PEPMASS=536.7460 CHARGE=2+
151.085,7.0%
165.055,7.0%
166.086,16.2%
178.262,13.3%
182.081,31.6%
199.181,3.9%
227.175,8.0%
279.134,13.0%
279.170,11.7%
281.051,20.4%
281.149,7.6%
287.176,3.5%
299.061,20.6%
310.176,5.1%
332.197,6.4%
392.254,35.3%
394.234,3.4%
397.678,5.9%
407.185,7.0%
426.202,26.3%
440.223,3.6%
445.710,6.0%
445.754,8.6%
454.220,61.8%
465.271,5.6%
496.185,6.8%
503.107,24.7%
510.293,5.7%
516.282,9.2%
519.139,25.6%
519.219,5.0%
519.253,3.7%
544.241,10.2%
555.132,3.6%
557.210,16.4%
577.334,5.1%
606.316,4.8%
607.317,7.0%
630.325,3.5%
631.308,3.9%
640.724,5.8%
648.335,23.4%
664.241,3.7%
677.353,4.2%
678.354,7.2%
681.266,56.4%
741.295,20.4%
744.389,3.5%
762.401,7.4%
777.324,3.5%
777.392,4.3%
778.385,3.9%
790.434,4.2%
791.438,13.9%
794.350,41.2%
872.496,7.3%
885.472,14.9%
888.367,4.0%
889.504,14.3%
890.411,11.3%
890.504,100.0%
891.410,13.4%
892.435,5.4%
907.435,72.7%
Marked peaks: y1 182.081, y4 557.210, y6 741.295, y7 888.367, b3 332.197, b5 516.282, b8 891.410
Best candidate: AIFPSPM[Oxidation]MY, 45% / AIFPSPMM[Oxidation]Y, 40%
These differ only in where the modification sits.
Protein: Bifunctional 3'-phosphoadenosine 5'-phosphosulfate synthase 1 (PAPSS1, O43252)
Probably co-isolated: SM[Oxidation]FNGQLLF/2 at m/z 536.76, with y1 166.086, y2 279.170, y3 392.254, b4 496.185, y5 577.334, b6 681.266, b7 794.350, b8 907.435

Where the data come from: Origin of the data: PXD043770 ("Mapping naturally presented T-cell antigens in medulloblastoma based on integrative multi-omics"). Origin (species): Homo sapiens. Sample conditions: material: brain tumor tissue; clinical group: medulloblastoma; extract: HLA class I immunoprecipitation (W6/32). Prep note: protease digestion skipped. Instrument: Orbitrap Fusion Lumos; fragmentation: CID.